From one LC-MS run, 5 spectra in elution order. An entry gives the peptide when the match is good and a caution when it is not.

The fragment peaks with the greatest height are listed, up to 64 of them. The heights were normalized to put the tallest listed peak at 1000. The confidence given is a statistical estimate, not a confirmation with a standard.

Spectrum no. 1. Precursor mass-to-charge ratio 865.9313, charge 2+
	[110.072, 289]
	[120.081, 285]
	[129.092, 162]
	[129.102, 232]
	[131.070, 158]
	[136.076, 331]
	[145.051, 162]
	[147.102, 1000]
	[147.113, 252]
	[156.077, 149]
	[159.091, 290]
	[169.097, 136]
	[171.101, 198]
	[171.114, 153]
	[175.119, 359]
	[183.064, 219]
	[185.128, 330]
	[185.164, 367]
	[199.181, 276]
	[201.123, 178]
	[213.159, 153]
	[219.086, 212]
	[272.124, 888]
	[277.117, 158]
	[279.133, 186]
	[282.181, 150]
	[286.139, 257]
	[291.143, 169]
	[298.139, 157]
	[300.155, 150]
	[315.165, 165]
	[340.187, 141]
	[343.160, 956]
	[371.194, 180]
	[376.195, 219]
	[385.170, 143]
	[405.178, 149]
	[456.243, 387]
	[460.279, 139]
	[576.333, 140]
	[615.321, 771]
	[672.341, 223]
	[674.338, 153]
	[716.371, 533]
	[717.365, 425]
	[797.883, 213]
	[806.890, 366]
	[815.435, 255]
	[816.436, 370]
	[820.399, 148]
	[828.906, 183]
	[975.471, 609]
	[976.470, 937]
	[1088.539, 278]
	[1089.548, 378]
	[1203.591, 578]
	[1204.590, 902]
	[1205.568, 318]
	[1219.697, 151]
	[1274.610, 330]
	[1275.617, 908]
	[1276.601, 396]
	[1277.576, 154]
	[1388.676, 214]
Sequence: GDVALADLC(cam)VTPAAGGSR with an M+1 precursor, probability 0.99
Monoisotopic mass: 1728.8465 Da
Backbone bonds with an ion: 11 of 17
Stretches of unproven order: G1-V3, P12-A14, G15-S17
Marked peaks:
	[110.072, 289] = n/a
	[120.081, 285] = n/a
	[129.092, 162] = n/a
	[129.102, 232] = n/a
	[131.070, 158] = n/a
	[136.076, 331] = n/a
	[145.051, 162] = n/a
	[147.102, 1000] = n/a
	[147.113, 252] = n/a
	[156.077, 149] = n/a
	[159.091, 290] = n/a
	[169.097, 136] = n/a
	[171.101, 198] = n/a
	[171.114, 153] = n/a
	[175.119, 359] = y_1
	[183.064, 219] = n/a
	[185.128, 330] = n/a
	[185.164, 367] = n/a
	[199.181, 276] = n/a
	[201.123, 178] = n/a
	[213.159, 153] = n/a
	[219.086, 212] = n/a
	[272.124, 888] = b_3
	[277.117, 158] = n/a
	[279.133, 186] = n/a
	[282.181, 150] = n/a
	[286.139, 257] = internal DVA
	[291.143, 169] = n/a
	[298.139, 157] = n/a
	[300.155, 150] = internal LAD
	[315.165, 165] = a_4
	[340.187, 141] = n/a
	[343.160, 956] = b_4
	[371.194, 180] = internal ALAD
	[376.195, 219] = y_4
	[385.170, 143] = n/a
	[405.178, 149] = n/a
	[456.243, 387] = b_5
	[460.279, 139] = n/a
	[576.333, 140] = n/a
	[615.321, 771] = y_7
	[672.341, 223] = n/a
	[674.338, 153] = n/a
	[716.371, 533] = y_8
	[717.365, 425] = n/a
	[797.883, 213] = n/a
	[806.890, 366] = n/a
	[815.435, 255] = y_9
	[816.436, 370] = y_9 13C
	[820.399, 148] = n/a
	[828.906, 183] = n/a
	[975.471, 609] = y_10
	[976.470, 937] = y_10 13C
	[1088.539, 278] = y_11
	[1089.548, 378] = y_11 13C
	[1203.591, 578] = y_12
	[1204.590, 902] = y_12 13C
	[1205.568, 318] = n/a
	[1219.697, 151] = n/a
	[1274.610, 330] = y_13
	[1275.617, 908] = y_13 13C
	[1276.601, 396] = n/a
	[1277.576, 154] = n/a
	[1388.676, 214] = n/a

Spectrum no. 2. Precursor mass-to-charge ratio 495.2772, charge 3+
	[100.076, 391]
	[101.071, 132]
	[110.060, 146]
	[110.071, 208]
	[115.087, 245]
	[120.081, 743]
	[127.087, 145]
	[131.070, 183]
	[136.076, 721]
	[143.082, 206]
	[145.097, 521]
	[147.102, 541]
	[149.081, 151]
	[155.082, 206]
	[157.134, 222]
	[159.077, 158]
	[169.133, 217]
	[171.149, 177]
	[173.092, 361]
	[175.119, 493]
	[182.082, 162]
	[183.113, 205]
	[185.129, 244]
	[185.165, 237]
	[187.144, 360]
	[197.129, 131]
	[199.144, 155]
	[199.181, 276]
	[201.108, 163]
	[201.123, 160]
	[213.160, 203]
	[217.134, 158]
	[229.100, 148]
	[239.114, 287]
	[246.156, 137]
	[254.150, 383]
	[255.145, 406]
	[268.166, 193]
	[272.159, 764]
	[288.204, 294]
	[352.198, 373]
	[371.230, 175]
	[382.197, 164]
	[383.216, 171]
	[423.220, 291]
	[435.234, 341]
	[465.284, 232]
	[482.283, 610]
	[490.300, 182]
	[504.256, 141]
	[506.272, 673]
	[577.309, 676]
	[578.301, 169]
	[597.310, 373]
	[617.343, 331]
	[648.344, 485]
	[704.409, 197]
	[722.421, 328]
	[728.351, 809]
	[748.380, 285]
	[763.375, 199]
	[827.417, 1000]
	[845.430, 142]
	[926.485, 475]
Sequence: ATLSALVVMDVHAR with an M+1 precursor, probability 0.99
Monoisotopic mass: 1481.8024 Da
Backbone bonds with an ion: 9 of 13
Stretches of unproven order: A1-T2, L3-L6
Marked peaks:
	[100.076, 391] = n/a
	[101.071, 132] = n/a
	[110.060, 146] = n/a
	[110.071, 208] = immonium H
	[115.087, 245] = n/a
	[120.081, 743] = n/a
	[127.087, 145] = n/a
	[131.070, 183] = n/a
	[136.076, 721] = n/a
	[143.082, 206] = n/a
	[145.097, 521] = a_2
	[147.102, 541] = n/a
	[149.081, 151] = n/a
	[155.082, 206] = b_2-H2O
	[157.134, 222] = n/a
	[159.077, 158] = n/a
	[169.133, 217] = n/a
	[171.149, 177] = n/a
	[173.092, 361] = b_2
	[175.119, 493] = y_1
	[182.082, 162] = n/a
	[183.113, 205] = n/a
	[185.129, 244] = n/a
	[185.165, 237] = n/a
	[187.144, 360] = n/a
	[197.129, 131] = n/a
	[199.144, 155] = n/a
	[199.181, 276] = n/a
	[201.108, 163] = n/a
	[201.123, 160] = n/a
	[213.160, 203] = n/a
	[217.134, 158] = n/a
	[229.100, 148] = n/a
	[239.114, 287] = n/a
	[246.156, 137] = y_2
	[254.150, 383] = internal LSA-H2O
	[255.145, 406] = n/a
	[268.166, 193] = b_3-H2O
	[272.159, 764] = internal LSA
	[288.204, 294] = n/a
	[352.198, 373] = n/a
	[371.230, 175] = internal SALV
	[382.197, 164] = n/a
	[383.216, 171] = y_3
	[423.220, 291] = n/a
	[435.234, 341] = n/a
	[465.284, 232] = n/a
	[482.283, 610] = y_4
	[490.300, 182] = n/a
	[504.256, 141] = n/a
	[506.272, 673] = n/a
	[577.309, 676] = n/a
	[578.301, 169] = n/a
	[597.310, 373] = y_5
	[617.343, 331] = n/a
	[648.344, 485] = n/a
	[704.409, 197] = n/a
	[722.421, 328] = n/a
	[728.351, 809] = y_6
	[748.380, 285] = n/a
	[763.375, 199] = n/a
	[827.417, 1000] = y_7
	[845.430, 142] = n/a
	[926.485, 475] = y_8

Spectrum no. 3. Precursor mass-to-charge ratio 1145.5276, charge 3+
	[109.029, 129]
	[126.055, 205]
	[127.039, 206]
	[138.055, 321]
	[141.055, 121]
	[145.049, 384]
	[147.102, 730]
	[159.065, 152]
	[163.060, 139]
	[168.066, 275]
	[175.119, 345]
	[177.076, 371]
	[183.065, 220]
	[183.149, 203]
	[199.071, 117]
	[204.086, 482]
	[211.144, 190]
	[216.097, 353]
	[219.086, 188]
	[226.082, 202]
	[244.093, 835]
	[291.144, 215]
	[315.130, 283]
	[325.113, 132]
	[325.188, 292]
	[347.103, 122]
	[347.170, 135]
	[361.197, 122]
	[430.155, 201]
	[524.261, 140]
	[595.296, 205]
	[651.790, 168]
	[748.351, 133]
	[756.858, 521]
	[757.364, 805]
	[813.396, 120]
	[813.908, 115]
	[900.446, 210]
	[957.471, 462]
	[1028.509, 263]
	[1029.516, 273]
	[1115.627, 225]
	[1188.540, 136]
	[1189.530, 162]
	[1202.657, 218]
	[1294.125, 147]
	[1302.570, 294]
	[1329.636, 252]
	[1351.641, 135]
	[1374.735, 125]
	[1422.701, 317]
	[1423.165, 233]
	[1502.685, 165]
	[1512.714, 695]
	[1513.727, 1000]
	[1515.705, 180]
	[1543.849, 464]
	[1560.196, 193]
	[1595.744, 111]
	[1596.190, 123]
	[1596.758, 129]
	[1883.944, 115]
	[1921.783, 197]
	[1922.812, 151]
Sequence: NEADC(cam)GEASFTRPDGTVIPLNC(cam)AGPAHAYWR with an M+2 precursor, probability 0.85
Monoisotopic mass: 3431.5412 Da
Backbone bonds with an ion: 14 of 30
Stretches of unproven order: N1-E2, C5-V17, P19-L20, P25-H27
Marked peaks:
	[109.029, 129] = n/a
	[126.055, 205] = n/a
	[127.039, 206] = n/a
	[138.055, 321] = n/a
	[141.055, 121] = n/a
	[145.049, 384] = n/a
	[147.102, 730] = n/a
	[159.065, 152] = n/a
	[163.060, 139] = n/a
	[168.066, 275] = n/a
	[175.119, 345] = y_1
	[177.076, 371] = n/a
	[183.065, 220] = n/a
	[183.149, 203] = n/a
	[199.071, 117] = n/a
	[204.086, 482] = n/a
	[211.144, 190] = n/a
	[216.097, 353] = a_2
	[219.086, 188] = n/a
	[226.082, 202] = b_2-H2O
	[244.093, 835] = b_2
	[291.144, 215] = n/a
	[315.130, 283] = b_3
	[325.113, 132] = n/a
	[325.188, 292] = internal PLN
	[347.103, 122] = internal ADC(cam)
	[347.170, 135] = n/a
	[361.197, 122] = y_2
	[430.155, 201] = b_4
	[524.261, 140] = y_3
	[595.296, 205] = y_4
	[651.790, 168] = y_11++
	[748.351, 133] = y_13-NH3++
	[756.858, 521] = y_13++
	[757.364, 805] = y_13++ 13C
	[813.396, 120] = y_14++
	[813.908, 115] = n/a
	[900.446, 210] = y_7
	[957.471, 462] = y_8
	[1028.509, 263] = y_9
	[1029.516, 273] = y_9 13C
	[1115.627, 225] = n/a
	[1188.540, 136] = y_10
	[1189.530, 162] = n/a
	[1202.657, 218] = n/a
	[1294.125, 147] = n/a
	[1302.570, 294] = y_11
	[1329.636, 252] = n/a
	[1351.641, 135] = n/a
	[1374.735, 125] = n/a
	[1422.701, 317] = n/a
	[1423.165, 233] = n/a
	[1502.685, 165] = n/a
	[1512.714, 695] = y_13
	[1513.727, 1000] = y_13 13C
	[1515.705, 180] = n/a
	[1543.849, 464] = n/a
	[1560.196, 193] = n/a
	[1595.744, 111] = n/a
	[1596.190, 123] = n/a
	[1596.758, 129] = n/a
	[1883.944, 115] = n/a
	[1921.783, 197] = n/a
	[1922.812, 151] = n/a

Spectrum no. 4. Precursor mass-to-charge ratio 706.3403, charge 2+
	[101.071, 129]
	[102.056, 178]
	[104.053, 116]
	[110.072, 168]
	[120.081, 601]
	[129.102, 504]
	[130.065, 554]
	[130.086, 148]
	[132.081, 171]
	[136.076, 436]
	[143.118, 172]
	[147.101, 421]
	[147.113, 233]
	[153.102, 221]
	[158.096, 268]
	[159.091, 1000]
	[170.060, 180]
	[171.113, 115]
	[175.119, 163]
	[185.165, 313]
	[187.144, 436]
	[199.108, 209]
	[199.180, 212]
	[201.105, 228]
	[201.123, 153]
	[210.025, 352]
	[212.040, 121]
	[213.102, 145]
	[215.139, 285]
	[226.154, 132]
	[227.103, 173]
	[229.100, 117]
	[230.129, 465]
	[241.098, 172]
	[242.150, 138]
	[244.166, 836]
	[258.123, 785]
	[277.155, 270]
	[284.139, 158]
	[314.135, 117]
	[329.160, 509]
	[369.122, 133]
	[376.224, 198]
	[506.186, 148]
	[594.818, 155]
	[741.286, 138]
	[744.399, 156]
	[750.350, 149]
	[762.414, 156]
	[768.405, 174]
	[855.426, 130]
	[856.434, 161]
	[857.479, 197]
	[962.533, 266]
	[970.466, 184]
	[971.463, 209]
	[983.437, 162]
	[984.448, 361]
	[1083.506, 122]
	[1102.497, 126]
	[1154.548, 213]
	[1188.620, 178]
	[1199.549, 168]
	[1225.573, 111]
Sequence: WAAVSFFENDPK with an M+1 precursor, probability 0.60; WAAVSFFEN(deam)DPK, probability 0.15
Marked peaks (first sequence):
	[101.071, 129] = n/a
	[102.056, 178] = immonium E
	[104.053, 116] = n/a
	[110.072, 168] = n/a
	[120.081, 601] = immonium F
	[129.102, 504] = y_1-H2O
	[130.065, 554] = n/a
	[130.086, 148] = y_1-NH3
	[132.081, 171] = n/a
	[136.076, 436] = n/a
	[143.118, 172] = n/a
	[147.101, 421] = n/a
	[147.113, 233] = y_1
	[153.102, 221] = n/a
	[158.096, 268] = n/a
	[159.091, 1000] = immonium W
	[170.060, 180] = n/a
	[171.113, 115] = n/a
	[175.119, 163] = n/a
	[185.165, 313] = n/a
	[187.144, 436] = n/a
	[199.108, 209] = n/a
	[199.180, 212] = n/a
	[201.105, 228] = n/a
	[201.123, 153] = n/a
	[210.025, 352] = n/a
	[212.040, 121] = n/a
	[213.102, 145] = n/a
	[215.139, 285] = n/a
	[226.154, 132] = y_2-H2O
	[227.103, 173] = n/a
	[229.100, 117] = n/a
	[230.129, 465] = a_2
	[241.098, 172] = n/a
	[242.150, 138] = internal AAV
	[244.166, 836] = y_2
	[258.123, 785] = b_2
	[277.155, 270] = n/a
	[284.139, 158] = n/a
	[314.135, 117] = n/a
	[329.160, 509] = b_3
	[369.122, 133] = n/a
	[376.224, 198] = n/a
	[506.186, 148] = internal FEND
	[594.818, 155] = n/a
	[741.286, 138] = n/a
	[744.399, 156] = n/a
	[750.350, 149] = n/a
	[762.414, 156] = n/a
	[768.405, 174] = n/a
	[855.426, 130] = n/a
	[856.434, 161] = n/a
	[857.479, 197] = n/a
	[962.533, 266] = n/a
	[970.466, 184] = n/a
	[971.463, 209] = n/a
	[983.437, 162] = y_8
	[984.448, 361] = y_8 13C
	[1083.506, 122] = n/a
	[1102.497, 126] = n/a
	[1154.548, 213] = n/a
	[1188.620, 178] = n/a
	[1199.549, 168] = n/a
	[1225.573, 111] = n/a

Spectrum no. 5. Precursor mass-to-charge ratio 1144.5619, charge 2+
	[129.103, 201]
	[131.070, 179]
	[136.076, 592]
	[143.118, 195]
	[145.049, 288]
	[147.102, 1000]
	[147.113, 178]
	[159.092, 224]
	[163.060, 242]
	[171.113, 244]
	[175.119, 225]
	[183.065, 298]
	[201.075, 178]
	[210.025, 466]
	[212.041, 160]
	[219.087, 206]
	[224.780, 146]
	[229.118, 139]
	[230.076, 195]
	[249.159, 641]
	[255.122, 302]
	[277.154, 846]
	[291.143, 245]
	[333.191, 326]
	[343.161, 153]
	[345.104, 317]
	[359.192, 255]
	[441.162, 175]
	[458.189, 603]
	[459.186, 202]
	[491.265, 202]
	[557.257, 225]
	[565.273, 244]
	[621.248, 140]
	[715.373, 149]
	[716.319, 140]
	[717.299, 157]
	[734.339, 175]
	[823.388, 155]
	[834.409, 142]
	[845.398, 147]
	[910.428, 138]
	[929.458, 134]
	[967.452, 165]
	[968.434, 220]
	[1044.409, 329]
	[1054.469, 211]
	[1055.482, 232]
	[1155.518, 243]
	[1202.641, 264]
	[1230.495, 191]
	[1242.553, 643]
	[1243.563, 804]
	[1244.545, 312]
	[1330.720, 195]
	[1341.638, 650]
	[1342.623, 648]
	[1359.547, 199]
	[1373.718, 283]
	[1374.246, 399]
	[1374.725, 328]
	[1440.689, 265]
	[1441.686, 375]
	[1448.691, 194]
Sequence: LYINDDLVVSTSGSGSTSSAWK with an M+1 precursor, probability 0.99
Monoisotopic mass: 2286.1016 Da
Backbone bonds with an ion: 13 of 21
Stretches of unproven order: L1-Y2, I3-D6, G15-S18, S19-A20
Marked peaks:
	[129.103, 201] = y_1-H2O
	[131.070, 179] = n/a
	[136.076, 592] = immonium Y
	[143.118, 195] = n/a
	[145.049, 288] = n/a
	[147.102, 1000] = n/a
	[147.113, 178] = y_1
	[159.092, 224] = immonium W
	[163.060, 242] = n/a
	[171.113, 244] = n/a
	[175.119, 225] = n/a
	[183.065, 298] = n/a
	[201.075, 178] = n/a
	[210.025, 466] = n/a
	[212.041, 160] = n/a
	[219.087, 206] = n/a
	[224.780, 146] = n/a
	[229.118, 139] = n/a
	[230.076, 195] = n/a
	[249.159, 641] = a_2
	[255.122, 302] = n/a
	[277.154, 846] = b_2
	[291.143, 245] = n/a
	[333.191, 326] = y_2
	[343.161, 153] = internal IND
	[345.104, 317] = internal NDD
	[359.192, 255] = n/a
	[441.162, 175] = n/a
	[458.189, 603] = internal INDD
	[459.186, 202] = n/a
	[491.265, 202] = y_4
	[557.257, 225] = n/a
	[565.273, 244] = n/a
	[621.248, 140] = n/a
	[715.373, 149] = n/a
	[716.319, 140] = b_6-H2O
	[717.299, 157] = b_6-NH3
	[734.339, 175] = b_6
	[823.388, 155] = y_8
	[834.409, 142] = n/a
	[845.398, 147] = n/a
	[910.428, 138] = y_9
	[929.458, 134] = b_8-NH3
	[967.452, 165] = y_10
	[968.434, 220] = n/a
	[1044.409, 329] = n/a
	[1054.469, 211] = y_11
	[1055.482, 232] = n/a
	[1155.518, 243] = y_12
	[1202.641, 264] = n/a
	[1230.495, 191] = n/a
	[1242.553, 643] = y_13
	[1243.563, 804] = y_13 13C
	[1244.545, 312] = n/a
	[1330.720, 195] = n/a
	[1341.638, 650] = y_14
	[1342.623, 648] = n/a
	[1359.547, 199] = n/a
	[1373.718, 283] = n/a
	[1374.246, 399] = n/a
	[1374.725, 328] = n/a
	[1440.689, 265] = y_15
	[1441.686, 375] = y_15 13C
	[1448.691, 194] = n/a

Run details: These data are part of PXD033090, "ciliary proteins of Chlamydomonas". Species sampled: Chlamydomonas reinhardtii. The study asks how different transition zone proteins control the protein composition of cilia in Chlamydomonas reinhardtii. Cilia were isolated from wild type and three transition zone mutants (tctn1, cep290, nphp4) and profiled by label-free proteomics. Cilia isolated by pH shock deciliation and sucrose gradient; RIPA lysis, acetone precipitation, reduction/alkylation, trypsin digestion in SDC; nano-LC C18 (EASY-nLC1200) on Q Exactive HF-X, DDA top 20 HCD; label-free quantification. Recorded for this sample: strain: 21gr (CC-1690, mt+); genotype: wild type; material: cilia. The peptides result from digestion with trypsin. Peptides were fragmented with HCD.